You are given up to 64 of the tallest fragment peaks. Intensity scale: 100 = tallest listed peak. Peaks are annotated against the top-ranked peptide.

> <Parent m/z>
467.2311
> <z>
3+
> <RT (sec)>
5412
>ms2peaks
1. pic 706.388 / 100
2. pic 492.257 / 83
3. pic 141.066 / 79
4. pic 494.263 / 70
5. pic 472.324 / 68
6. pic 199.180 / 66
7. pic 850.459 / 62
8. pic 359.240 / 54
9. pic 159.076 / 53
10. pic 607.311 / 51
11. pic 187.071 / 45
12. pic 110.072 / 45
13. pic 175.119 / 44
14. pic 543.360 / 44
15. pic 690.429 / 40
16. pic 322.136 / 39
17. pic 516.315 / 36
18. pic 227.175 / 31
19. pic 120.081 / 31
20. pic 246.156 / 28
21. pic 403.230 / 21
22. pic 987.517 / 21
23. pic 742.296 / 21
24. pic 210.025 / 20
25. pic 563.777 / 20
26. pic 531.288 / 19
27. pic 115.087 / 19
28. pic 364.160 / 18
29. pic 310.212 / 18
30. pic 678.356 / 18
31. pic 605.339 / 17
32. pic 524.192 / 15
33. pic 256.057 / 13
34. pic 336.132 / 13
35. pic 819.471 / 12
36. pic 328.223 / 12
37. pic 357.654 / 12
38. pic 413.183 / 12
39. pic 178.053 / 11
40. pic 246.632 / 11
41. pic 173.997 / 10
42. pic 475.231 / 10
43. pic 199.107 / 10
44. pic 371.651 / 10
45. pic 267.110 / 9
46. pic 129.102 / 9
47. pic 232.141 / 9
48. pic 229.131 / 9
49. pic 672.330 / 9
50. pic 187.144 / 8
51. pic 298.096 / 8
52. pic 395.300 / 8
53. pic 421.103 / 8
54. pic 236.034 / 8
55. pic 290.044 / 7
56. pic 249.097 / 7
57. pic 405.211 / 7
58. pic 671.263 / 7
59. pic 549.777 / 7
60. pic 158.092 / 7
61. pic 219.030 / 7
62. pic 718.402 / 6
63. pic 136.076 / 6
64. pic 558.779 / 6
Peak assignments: 110.07 = imm H; 120.08 = imm F; 158.09 = y1-NH3; 159.08 = a2; 175.12 = y1; 187.07 = b2; 199.18 = internal-LI-CO; 227.18 = internal-LI; 229.13 = y2-NH3; 246.16 = y2; 249.10 = internal-EH-H2O; 267.11 = internal-EH; 298.10 = internal-HC(cam); 359.24 = y3; 364.16 = internal-PEH; 405.21 = y10+++; 472.32 = y4; 494.26 = y8++; 524.19 = internal-PEHC(cam); 543.36 = y5; 549.78 = y9-H2O++; 558.78 = y9++; 607.31 = y10++; 671.26 = internal-PEHC(cam)F; 690.43 = y6; 742.30 = internal-PEHC(cam)FA; 850.46 = y7; 987.52 = y8
Proposed peptide: ADPEHC(cam)FALIAR, secure, 99%
PTMs: carbamidomethylation on C6; Chemical formula: C61H94N18O18S; Monoisotopic mass: 1398.6714 Da; Precursor error: +0.0 ppm; Share of listed intensity explained: 55%; Protein: Pyochelin synthase PchD (pchD, Q9HWG3); Residues the ladder does not order: A1-D2

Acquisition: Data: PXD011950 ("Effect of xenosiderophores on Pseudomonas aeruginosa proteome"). The sample is from Pseudomonas aeruginosa PAO1. Conditions of this sample: strain: PAO1; material: cell lysate; medium: iron-starvation medium. Proteins were subjected to digestion with trypsin. Acquired on Q Exactive.